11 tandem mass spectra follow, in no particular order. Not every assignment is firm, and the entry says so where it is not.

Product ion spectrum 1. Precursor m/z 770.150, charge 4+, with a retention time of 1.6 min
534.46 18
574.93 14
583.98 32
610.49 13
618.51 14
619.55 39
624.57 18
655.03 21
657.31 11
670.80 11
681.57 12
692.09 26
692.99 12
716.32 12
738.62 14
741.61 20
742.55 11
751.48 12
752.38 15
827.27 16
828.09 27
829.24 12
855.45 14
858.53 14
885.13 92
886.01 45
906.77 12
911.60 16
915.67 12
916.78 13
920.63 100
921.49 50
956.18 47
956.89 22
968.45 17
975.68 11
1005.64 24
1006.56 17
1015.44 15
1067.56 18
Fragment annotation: 618.51 -> y11²⁺; 885.13 -> y16²⁺; 920.63 -> y17²⁺; 956.18 -> y18²⁺; 1005.64 -> y19²⁺; 657.31 -> b7; 855.45 -> b9; 968.45 -> b10; 1067.56 -> b11; 583.98 -> b12²⁺; 619.55 -> b13²⁺; 741.61 -> y21³⁺ or y13²⁺
Peptide call: GAQATDIVVLVVAADDGVM(ox)PQTIEAIQHAK as its M+1 isotope 90%

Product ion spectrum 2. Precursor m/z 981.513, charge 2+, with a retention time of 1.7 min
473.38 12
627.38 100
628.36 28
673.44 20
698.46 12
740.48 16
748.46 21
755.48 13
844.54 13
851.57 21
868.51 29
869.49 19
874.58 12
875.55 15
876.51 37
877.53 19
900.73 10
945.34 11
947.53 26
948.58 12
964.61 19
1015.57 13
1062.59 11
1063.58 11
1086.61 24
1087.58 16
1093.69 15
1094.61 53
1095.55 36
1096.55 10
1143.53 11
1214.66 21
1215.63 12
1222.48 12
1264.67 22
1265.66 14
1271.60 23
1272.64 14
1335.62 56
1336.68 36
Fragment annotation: 473.38 -> y4; 748.46 -> y6; 876.51 -> y8; 947.53 -> y9; 1094.61 -> y10; 1264.67 -> y12; 875.55 -> y16²⁺; 698.46 -> b6; 755.48 -> b7; 868.51 -> b8; 1015.57 -> b9; 1086.61 -> b10; 1143.53 -> b11; 1214.66 -> b12; 1271.60 -> b13; 673.44 -> y5-H2O; 851.57 -> b8-NH3; 869.49 -> b8 iso1; 877.53 -> y8 iso1; 948.58 -> y9 iso1; 1087.58 -> b10 iso1; 1095.55 -> y10 iso1; 1215.63 -> b12 iso1; 1265.66 -> y12 iso1; 1272.64 -> b13 iso1
Peptide call: IVNELEGIFAGAGW(diox)NVIK 85%

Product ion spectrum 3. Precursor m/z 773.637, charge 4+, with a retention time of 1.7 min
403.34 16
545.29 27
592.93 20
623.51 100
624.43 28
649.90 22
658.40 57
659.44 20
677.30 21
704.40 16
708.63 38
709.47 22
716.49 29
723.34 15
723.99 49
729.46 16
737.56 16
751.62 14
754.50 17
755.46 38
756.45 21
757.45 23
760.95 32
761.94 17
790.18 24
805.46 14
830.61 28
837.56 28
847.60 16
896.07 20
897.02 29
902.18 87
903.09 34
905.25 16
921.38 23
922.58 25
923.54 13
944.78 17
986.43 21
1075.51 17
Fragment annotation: 545.29 -> y4; 658.40 -> y5; 757.45 -> y6; 986.43 -> y8; 592.93 -> y10²⁺; 649.90 -> y11²⁺; 830.61 -> y14²⁺; 677.30 -> b6; 1075.51 -> b10; 716.49 -> b13²⁺; 847.60 -> b15²⁺; 897.02 -> b16²⁺; 659.44 -> y5 iso1
Peptide call: N(deam)GDYLILDAVNNQVYVNPTNDVIEQLR as its M+1 isotope 90%

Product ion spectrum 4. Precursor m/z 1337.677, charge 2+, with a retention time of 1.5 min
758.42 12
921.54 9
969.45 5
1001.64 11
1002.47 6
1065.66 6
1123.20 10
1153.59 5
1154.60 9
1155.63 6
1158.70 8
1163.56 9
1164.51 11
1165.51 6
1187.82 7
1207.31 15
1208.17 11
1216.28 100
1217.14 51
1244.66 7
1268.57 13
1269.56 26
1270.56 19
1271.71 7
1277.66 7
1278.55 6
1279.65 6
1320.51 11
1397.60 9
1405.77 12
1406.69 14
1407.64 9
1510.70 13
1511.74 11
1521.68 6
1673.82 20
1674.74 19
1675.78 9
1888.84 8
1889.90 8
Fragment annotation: 1164.51 -> y10; 1277.66 -> y11; 1406.69 -> y12; 1521.68 -> y13; 1123.20 -> y20²⁺; 969.45 -> b9; 1153.59 -> b11; 1268.57 -> b12; 1397.60 -> b13; 1510.70 -> b14; 1673.82 -> b15; 1888.84 -> b17; 1158.70 -> b21²⁺; 1216.28 -> b22²⁺; 1065.66 -> y19-H2O²⁺; 1165.51 -> y10 iso1; 1278.55 -> y11 iso1; 1407.64 -> y12 iso1; 1511.74 -> b14 iso1; 1674.74 -> b15 iso1; 1889.90 -> b17 iso1
Peptide call: STLKPEGQQALDQ(deam)LYSQLSNLDPK 85%

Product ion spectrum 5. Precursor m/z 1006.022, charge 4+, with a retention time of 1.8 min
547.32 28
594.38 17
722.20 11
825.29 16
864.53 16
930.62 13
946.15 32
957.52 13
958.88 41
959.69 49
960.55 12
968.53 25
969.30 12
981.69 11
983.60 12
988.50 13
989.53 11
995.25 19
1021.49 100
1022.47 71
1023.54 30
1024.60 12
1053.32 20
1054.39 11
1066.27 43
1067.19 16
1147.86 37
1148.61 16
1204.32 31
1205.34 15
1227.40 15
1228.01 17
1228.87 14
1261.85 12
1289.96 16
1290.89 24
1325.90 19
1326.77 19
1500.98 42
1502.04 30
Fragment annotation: 547.32 -> y5; 958.88 -> y18²⁺; 1066.27 -> y20²⁺; 1147.86 -> y21²⁺; 1204.32 -> y22²⁺; 1261.85 -> y23²⁺; 1289.96 -> y24²⁺; 1325.90 -> y25²⁺; 968.53 -> y28³⁺; 1500.98 -> y29²⁺; 1227.40 -> y35³⁺; 825.29 -> b7; 1021.49 -> b9; 722.20 -> b14²⁺; 864.53 -> b17²⁺; 946.15 -> b18²⁺; 1053.32 -> b20²⁺; 1022.47 -> b9 iso1
Peptide call: ILDAHM(ox)QPVPPGVAGDLYLTGIQ(deam)LAQGYLGRPDLTASR 35%; ILDAHM(ox)QPVPPGVAGDLYLTGIQLAQ(deam)GYLGRPDLTASR 35%; ILDAH(ox)MQPVPPGVAGDLYLTGIQLAQ(deam)GYLGRPDLTASR 10%
Same sequence; the site is what is uncertain.

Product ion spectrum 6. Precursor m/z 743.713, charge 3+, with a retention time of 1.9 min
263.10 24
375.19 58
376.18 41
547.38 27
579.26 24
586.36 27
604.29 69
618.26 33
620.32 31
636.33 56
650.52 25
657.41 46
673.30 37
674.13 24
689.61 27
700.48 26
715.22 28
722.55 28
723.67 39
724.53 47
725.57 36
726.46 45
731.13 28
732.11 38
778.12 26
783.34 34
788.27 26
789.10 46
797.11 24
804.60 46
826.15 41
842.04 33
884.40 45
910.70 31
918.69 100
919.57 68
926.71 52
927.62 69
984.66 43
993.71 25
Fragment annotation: 579.26 -> y4; 636.33 -> y5; 783.34 -> y6; 884.40 -> y7; 927.62 -> y16²⁺; 263.10 -> b2; 586.36 -> b5; 657.41 -> b6; 673.30 -> b12²⁺; 826.15 -> b15²⁺; 375.19 -> y2-H2O; 778.12 -> y13-H2O²⁺; 726.46 -> b7-H2O
Peptide call: YVLPLASVNQFLTFGGEW(diox)R 40%

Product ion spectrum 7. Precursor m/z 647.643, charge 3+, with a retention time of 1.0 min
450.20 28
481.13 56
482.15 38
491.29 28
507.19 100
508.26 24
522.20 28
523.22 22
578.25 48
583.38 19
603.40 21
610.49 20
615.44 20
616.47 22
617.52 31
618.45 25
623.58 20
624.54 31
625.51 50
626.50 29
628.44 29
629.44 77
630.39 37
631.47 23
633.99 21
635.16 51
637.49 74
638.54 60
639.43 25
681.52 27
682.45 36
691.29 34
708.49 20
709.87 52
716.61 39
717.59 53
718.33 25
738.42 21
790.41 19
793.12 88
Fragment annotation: 450.20 -> y4; 507.19 -> y5; 578.25 -> y6; 691.29 -> y7; 635.16 -> b5; 682.45 -> b13²⁺; 718.33 -> b14²⁺; 508.26 -> y5 iso1
Peptide call: VFM(diox)QPASEGTGIIAGGAM(ox)R 25%

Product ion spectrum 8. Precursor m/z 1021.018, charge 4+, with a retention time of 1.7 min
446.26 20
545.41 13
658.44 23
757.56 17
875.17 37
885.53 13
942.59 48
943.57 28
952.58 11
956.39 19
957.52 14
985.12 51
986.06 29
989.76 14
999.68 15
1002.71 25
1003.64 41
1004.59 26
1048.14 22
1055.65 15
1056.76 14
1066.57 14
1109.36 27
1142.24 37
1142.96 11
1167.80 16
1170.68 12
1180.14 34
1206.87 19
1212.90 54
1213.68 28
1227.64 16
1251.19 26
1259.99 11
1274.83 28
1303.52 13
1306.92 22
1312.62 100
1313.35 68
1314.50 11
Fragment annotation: 446.26 -> y4; 545.41 -> y5; 658.44 -> y6; 757.56 -> y7; 885.53 -> y8; 942.59 -> y9; 1055.65 -> y10; 1170.68 -> y11; 1227.64 -> y12; 1259.99 -> y25²⁺; 985.12 -> b18²⁺; 1142.24 -> b33³⁺; 1212.90 -> b35³⁺; 1274.83 -> b37³⁺; 999.68 -> y20-H2O²⁺; 1048.14 -> y21-H2O²⁺; 875.17 -> b16²⁺ or b24³⁺; 1312.62 -> b24²⁺ or b38³⁺; 943.57 -> y9 iso1
Peptide call: ISE(me)ETHHALTELSTNAGYPITETLSGSGDLGQVLVDAIK 10%; ISEE(me)THHALTELSTNAGYPITETLSGSGDLGQVLVDAIK 10%; ISEETHHALTE(me)LSTNAGYPITETLSGSGDLGQVLVDAIK 10%
Same sequence; the site is what is uncertain.

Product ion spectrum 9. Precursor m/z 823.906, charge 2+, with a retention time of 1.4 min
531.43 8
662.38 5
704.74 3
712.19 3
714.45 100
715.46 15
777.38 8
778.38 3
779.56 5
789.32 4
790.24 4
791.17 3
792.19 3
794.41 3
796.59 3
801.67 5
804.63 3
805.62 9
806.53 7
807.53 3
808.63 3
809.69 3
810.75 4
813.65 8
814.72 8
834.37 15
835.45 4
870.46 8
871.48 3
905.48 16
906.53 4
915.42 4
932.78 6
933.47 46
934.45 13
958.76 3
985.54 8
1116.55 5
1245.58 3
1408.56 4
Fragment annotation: 714.45 -> y6; 870.46 -> y8; 985.54 -> y9; 1116.55 -> y10; 1245.58 -> y11; 1408.56 -> y12; 531.43 -> b4; 662.38 -> b5; 777.38 -> b6; 834.37 -> b7; 933.47 -> b8; 915.42 -> b8-H2O; 905.48 -> a8; 814.72 -> parent-H2O²⁺; 715.46 -> y6 iso1; 778.38 -> b6 iso1; 835.45 -> b7 iso1; 871.48 -> y8 iso1; 934.45 -> b8 iso1
Peptide call: (+26)-VLYEMDGVPEELAR 90%

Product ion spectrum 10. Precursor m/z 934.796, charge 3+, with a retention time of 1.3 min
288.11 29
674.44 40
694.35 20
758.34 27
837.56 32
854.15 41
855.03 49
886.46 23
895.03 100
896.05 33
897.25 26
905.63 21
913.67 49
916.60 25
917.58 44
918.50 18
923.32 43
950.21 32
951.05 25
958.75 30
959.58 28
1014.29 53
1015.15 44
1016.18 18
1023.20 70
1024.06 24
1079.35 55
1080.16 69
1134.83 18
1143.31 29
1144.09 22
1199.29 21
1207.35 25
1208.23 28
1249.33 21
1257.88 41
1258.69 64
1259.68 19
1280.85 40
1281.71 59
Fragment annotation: 288.11 -> y2; 694.35 -> y5; 674.44 -> y10²⁺; 837.56 -> y13²⁺; 895.03 -> y14²⁺; 958.75 -> y15²⁺; 1023.20 -> y16²⁺; 1079.35 -> y17²⁺; 1143.31 -> y18²⁺; 1207.35 -> y19²⁺; 1280.85 -> y20²⁺; 758.34 -> b6; 886.46 -> b7; 1014.29 -> b8; 1257.88 -> b20²⁺; 1015.15 -> b8 iso1
Peptide call: LQM(ox)QQLQQN(deam)NIVYFDLDKYDIR 60%; LQM(ox)QQLQQNN(deam)IVYFDLDKYDIR 25%; LQM(ox)QQLQQ(deam)NNIVYFDLDKYDIR 5%
Same sequence; the site is what is uncertain.

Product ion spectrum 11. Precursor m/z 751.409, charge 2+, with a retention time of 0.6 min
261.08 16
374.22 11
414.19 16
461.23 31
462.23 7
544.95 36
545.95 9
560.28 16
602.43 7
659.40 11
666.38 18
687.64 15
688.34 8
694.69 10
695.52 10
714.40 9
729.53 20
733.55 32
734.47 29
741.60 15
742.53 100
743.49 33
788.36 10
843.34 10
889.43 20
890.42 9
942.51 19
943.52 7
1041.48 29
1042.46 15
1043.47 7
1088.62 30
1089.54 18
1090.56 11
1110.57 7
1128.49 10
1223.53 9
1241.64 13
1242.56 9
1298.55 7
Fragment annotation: 261.08 -> y3; 374.22 -> y4; 461.23 -> y5; 560.28 -> y6; 659.40 -> y7; 788.36 -> y8; 889.43 -> y9; 1088.62 -> y11; 544.95 -> y11²⁺; 602.43 -> y12²⁺; 666.38 -> y14²⁺; 414.19 -> b5; 714.40 -> b8; 843.34 -> b9; 942.51 -> b10; 1041.48 -> b11; 1128.49 -> b12; 1241.64 -> b13; 1298.55 -> b14; 1110.57 -> b12-H2O; 1223.53 -> b13-H2O; 742.53 -> parent-H2O²⁺; 462.23 -> y5 iso1; 890.42 -> y9 iso1; 943.52 -> b10 iso1; 1042.46 -> b11 iso1; 1089.54 -> y11 iso1; 1242.56 -> b13 iso1
Peptide call: LGGADGK(me)TEVVSIGGK 85%

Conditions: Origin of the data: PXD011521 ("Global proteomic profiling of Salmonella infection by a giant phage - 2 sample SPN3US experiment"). Cells pelleted and boiled in SDS buffer; SDS-PAGE with six gel slices per lane; TCEP reduction, iodoacetamide alkylation, trypsin digestion; label-free HPLC-ESI-MS/MS on an LTQ Orbitrap Velos Pro. Proteins were subjected to digestion with trypsin. Instrument of acquisition: LTQ Orbitrap Velos. MS2 resolution: low (0.5 m/z tolerance).